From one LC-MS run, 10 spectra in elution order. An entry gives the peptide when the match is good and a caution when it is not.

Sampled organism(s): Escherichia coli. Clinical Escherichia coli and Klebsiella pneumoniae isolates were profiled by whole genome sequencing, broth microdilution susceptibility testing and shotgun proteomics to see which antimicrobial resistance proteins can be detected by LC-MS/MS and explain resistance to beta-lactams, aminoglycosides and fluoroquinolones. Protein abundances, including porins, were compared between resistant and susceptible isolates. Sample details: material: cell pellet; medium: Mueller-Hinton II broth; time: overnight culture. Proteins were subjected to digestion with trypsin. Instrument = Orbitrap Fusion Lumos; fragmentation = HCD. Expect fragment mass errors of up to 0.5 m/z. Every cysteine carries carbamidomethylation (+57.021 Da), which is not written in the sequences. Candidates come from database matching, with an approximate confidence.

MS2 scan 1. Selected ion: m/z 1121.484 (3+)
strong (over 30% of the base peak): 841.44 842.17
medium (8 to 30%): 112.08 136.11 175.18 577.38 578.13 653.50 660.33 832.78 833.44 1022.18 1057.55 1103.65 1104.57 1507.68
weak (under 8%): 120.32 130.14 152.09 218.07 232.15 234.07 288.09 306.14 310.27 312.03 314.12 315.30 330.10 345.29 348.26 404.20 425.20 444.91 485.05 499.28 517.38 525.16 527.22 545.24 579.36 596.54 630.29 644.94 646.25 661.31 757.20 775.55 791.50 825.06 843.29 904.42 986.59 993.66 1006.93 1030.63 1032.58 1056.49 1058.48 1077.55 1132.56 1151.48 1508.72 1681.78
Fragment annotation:
ion	m/z
y1	175.18
y10++	644.94
b3	345.29
b5	630.29
y6-NH3	791.50
b27-H2O+++	1057.55
imm F	120.32
imm Y	136.11
ID: DTQRQ[+0.9840]AAAQRFNEAEHYGSYDDFHDFSR (15%); alternatively DTQ[+0.9840]RQAAAQRFNEAEHYGSYDDFHDFSR (10%)

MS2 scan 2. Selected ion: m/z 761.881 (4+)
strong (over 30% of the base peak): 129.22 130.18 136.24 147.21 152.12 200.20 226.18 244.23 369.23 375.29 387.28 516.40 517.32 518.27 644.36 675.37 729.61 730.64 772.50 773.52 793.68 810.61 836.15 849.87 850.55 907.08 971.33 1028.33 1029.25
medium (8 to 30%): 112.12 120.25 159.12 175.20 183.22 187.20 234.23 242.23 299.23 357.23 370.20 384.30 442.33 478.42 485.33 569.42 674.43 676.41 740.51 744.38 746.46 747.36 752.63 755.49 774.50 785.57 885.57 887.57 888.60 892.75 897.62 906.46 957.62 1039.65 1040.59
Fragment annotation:
ion	m/z
y1	175.20
y3	387.28
y4	516.40
y14++	793.68
b6	675.37
b22+++	810.61
y3-H2O	369.23
y9-NH3	1039.65
a7	746.46
imm F	120.25
imm Y	136.24
b6 iso1	676.41
ID: QQSFPSVVMNPQDAHSAYIRGDVELVR picked at isotope +1 (30%); alternatively QQSFPSVVMN[+0.9840]PQDAHSAYIRGDVELVR (5%)

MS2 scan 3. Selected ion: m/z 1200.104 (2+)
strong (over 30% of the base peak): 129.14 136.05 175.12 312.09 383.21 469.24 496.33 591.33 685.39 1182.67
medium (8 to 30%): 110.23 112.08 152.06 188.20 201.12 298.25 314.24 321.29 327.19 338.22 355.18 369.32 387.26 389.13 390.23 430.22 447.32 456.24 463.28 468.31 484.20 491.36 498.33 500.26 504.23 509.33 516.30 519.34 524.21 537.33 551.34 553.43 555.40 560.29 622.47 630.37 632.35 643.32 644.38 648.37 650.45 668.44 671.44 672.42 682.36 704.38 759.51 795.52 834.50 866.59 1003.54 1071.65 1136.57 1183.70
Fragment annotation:
ion	m/z
y4	463.28
y5	591.33
y6	648.37
y7	795.52
y8	866.59
y9	1003.54
b5	537.33
b6	650.45
y1-H2O	129.14
y6-H2O	630.37
b4-NH3	383.21
b5-H2O	519.34
b6-H2O	632.35
b8-NH3	834.50
a5	509.33
a6	622.47
imm H	110.23
ID: ALQSHLNSVSATWHAFGQTTNK picked at isotope +1 (90%)
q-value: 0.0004
Protein match: HTH-type transcriptional repressor NanR (nanR, Q8X4W4)
Location: 240-261

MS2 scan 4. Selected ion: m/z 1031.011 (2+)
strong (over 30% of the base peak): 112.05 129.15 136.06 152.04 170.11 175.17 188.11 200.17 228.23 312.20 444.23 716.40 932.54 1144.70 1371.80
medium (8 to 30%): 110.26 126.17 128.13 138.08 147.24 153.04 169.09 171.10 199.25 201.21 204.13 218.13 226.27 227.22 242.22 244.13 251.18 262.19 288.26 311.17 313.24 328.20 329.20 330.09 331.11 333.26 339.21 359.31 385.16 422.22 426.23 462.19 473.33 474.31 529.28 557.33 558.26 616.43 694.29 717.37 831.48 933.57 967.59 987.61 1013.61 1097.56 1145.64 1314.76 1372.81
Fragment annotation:
ion	m/z
y1	175.17
y3	359.31
y4	473.33
y6	716.40
y7	831.48
y8	932.54
y10	1144.70
y12	1314.76
y13	1371.80
b2	228.23
b3	329.20
y9-H2O	1013.61
b3-H2O	311.17
b3-NH3	312.20
a2	200.17
y6 iso1	717.37
y8 iso1	933.57
y10 iso1	1145.64
y13 iso1	1372.81
ID: NITCAEGGLIVTDNENIAR picked at isotope +1 (50%); alternatively NITCAEGGLIVTDNENLAR picked at isotope +1 (50%)

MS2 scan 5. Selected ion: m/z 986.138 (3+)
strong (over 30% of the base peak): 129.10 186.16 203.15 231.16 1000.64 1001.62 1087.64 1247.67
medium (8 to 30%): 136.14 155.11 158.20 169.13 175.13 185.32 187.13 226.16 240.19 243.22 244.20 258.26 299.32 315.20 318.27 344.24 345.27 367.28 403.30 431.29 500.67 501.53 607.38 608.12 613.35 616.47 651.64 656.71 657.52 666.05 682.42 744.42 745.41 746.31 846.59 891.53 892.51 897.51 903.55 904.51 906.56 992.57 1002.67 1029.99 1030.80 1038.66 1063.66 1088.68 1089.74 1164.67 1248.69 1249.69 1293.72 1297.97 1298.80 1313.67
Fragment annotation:
ion	m/z
y1	175.13
y3	345.27
y8	846.59
y9	903.55
y10	1000.64
y11	1087.64
y12	1247.67
y20++	1029.99
b2	231.16
b3	344.24
b8	897.51
b13++	682.42
y1-NH3	158.20
b6-H2O	613.35
a2	203.15
y9 iso1	904.51
y10 iso1	1001.62
y11 iso1	1088.68
y12 iso1	1248.69
ID: MVLETGEHPGALKDMVCSPGGTTIEAVR picked at isotope +1 (35%)

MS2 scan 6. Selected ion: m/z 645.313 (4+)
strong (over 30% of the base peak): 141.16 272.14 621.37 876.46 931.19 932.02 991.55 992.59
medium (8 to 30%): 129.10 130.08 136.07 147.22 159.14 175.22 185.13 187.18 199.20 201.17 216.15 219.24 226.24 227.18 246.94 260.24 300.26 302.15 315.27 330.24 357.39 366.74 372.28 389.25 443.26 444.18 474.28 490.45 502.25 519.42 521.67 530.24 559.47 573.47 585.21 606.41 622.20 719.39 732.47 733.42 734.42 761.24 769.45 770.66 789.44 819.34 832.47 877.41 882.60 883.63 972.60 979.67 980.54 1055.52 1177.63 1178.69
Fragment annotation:
ion	m/z
y1	147.22
y3	315.27
y4	372.28
y5	443.26
y6	606.41
y7	769.45
y9	979.67
y9++	490.45
y16++	931.19
y16+++	621.37
y1-H2O	129.10
b5-H2O	530.24
a2	219.24
y8 or y15++	882.60
imm Y	136.07
ID: MDN[+0.9840]GEGLPQYIKDHPIYYAGPAK (80%)

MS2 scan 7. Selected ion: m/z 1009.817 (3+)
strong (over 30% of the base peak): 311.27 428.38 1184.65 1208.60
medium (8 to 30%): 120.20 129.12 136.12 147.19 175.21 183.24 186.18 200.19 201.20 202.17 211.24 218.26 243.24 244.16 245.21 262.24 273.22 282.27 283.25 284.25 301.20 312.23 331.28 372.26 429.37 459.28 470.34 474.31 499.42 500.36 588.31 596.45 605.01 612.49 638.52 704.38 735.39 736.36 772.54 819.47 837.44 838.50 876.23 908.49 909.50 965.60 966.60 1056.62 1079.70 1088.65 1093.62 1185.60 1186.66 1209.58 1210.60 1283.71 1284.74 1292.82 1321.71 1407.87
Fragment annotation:
ion	m/z
y1	147.19
y2	262.24
y11	1321.71
b8++	459.28
b11	1208.60
b11++	605.01
y1-H2O	129.12
y2-NH3	245.21
imm Y	136.12
b11 iso1	1209.58
ID: SNLDRSPM[+15.9949]YAGVIEGVGPRYCPSIEDK picked at isotope +1 (60%)

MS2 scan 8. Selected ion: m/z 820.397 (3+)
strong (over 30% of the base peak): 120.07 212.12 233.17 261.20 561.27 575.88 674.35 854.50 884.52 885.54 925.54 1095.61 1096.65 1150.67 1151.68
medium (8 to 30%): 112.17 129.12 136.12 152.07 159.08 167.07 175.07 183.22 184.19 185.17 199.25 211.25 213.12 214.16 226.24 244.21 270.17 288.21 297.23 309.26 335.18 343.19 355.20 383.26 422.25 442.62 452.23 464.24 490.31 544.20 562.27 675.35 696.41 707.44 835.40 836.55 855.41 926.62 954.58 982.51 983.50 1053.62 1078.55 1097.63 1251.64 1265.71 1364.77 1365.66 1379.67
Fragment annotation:
ion	m/z
y1	175.07
y2	335.18
y3	464.24
y4	561.27
y5	674.35
y7	884.52
y9	1095.61
y11	1265.71
b4	452.23
b8	835.40
b9	982.51
b12	1251.64
b13	1364.77
y4-NH3	544.20
y9-NH3	1078.55
imm F	120.07
y4 iso1	562.27
y5 iso1	675.35
b8 iso1	836.55
y7 iso1	885.54
b9 iso1	983.50
y9 iso1	1096.65
b13 iso1	1365.66
ID: VHNTPDGNFPN[+0.9840]GIPNPLLPECR (65%); alternatively VHNTPDGN[+0.9840]FPNGIPNPLLPECR (15%)

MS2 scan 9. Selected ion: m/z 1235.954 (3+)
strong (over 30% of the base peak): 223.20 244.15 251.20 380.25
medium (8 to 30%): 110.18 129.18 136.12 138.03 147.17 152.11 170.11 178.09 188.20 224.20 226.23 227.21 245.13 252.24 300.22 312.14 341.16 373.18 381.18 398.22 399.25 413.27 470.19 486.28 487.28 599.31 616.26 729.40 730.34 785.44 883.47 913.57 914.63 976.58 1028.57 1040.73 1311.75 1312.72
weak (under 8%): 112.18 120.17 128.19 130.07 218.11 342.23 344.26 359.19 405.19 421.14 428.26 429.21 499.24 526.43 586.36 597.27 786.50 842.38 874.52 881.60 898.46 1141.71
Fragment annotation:
ion	m/z
y1	147.17
y2	244.15
y3	359.19
y4	487.28
y5	616.26
y6	729.40
y7	842.38
y8	913.57
y9	1028.57
y10	1141.71
y12	1311.75
b2	251.20
b3	398.22
b4	499.24
b5	586.36
y1-H2O	129.18
y2-H2O	226.23
y3-H2O	341.16
y5-NH3	599.31
b3-H2O	380.25
a2	223.20
imm H	110.18
imm F	120.17
b3-H2O iso1	381.18
y12 iso1	1312.72
ID: HLFTSESVSEGHPDKIADQISDAVLDAILEQDPK picked at isotope +1 (80%)

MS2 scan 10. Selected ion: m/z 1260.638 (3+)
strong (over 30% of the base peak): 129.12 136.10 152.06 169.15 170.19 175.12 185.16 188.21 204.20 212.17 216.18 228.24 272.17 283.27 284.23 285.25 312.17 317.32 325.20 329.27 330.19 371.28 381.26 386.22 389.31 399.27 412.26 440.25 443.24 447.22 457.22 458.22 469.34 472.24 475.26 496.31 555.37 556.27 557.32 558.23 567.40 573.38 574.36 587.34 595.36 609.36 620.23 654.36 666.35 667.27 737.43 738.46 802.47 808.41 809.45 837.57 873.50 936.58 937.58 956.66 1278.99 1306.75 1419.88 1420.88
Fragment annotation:
ion	m/z
y2	204.20
y3	317.32
y5	609.36
y6	666.35
y7	737.43
y8	808.41
y9	936.58
y13	1306.75
y14	1419.88
y26++	1278.99
b5	475.26
y1-H2O	129.12
b4-H2O	386.22
b5-H2O	457.22
b6-H2O	556.27
imm Y	136.10
y8 iso1	809.45
y14 iso1	1420.88
ID: GMNTAVGDEGGYAPNLGSNAEALAVIAEAVKAAGYELGK picked at isotope +1 (75%); alternatively GMNTAVGDEGGYAPNLGSN[+0.9840]AEALAVIAEAVKAAGYELGK (5%); alternatively GMNTAVGDEGGYAPN[+0.9840]LGSNAEALAVIAEAVKAAGYELGK (5%)
Protein match: Enolase (eno, P0A6Q1)
Location: 201-239